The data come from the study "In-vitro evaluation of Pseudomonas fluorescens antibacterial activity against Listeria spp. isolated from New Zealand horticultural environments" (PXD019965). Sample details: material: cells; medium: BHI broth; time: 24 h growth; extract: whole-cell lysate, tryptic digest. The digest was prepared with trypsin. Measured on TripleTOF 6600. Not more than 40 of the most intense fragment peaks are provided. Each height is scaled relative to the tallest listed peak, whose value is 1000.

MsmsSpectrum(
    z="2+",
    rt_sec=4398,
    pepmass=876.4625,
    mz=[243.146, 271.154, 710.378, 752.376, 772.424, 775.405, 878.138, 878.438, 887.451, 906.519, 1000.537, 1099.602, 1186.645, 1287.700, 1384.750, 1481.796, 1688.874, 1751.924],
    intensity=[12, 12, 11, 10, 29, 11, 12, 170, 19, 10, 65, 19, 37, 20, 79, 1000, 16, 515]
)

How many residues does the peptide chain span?
The peptide has 17 residues.

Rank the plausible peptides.
GGGVPPTSVLDQQVLER
Probability correct: 99%
Runners-up: none

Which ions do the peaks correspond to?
{"772.424": "y6", "887.451": "y7", "1000.537": "y8", "1099.602": "y9", "1186.645": "y10", "1287.700": "y11", "1384.750": "y12", "1481.796": "y13", "1751.924": "parent"}